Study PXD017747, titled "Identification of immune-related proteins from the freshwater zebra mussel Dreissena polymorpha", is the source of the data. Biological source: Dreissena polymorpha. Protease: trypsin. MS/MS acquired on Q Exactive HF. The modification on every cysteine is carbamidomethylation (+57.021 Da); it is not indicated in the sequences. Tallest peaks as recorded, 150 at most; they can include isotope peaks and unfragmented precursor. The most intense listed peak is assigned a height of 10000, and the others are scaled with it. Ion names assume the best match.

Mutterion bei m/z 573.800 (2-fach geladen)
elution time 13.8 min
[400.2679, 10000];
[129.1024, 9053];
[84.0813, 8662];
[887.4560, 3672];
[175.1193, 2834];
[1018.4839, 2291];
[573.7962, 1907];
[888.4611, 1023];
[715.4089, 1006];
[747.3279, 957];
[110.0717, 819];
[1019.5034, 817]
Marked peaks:
175.1193,y1
400.2679,y3
715.4089,y6
887.4560,y8
1018.4839,y9
747.3279,b7
573.7962,precursor++
84.0813,immonium K-NH3
888.4611,y8 isotope
Proposed peptide: KMGDVTDPKR, near certain, 99%
Formula: C47H83N15O16S
Share of listed intensity explained: 75%
Bonds covered: 5 of 9
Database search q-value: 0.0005
From protein: Macroglobulin domain-containing protein (DPMN_128610, A0A9D4JVX0)
Protein positions: 127-136
Protein's organism: Dreissena polymorpha
Order not shown by the fragments: G3-D4, V5-D7, P8-K9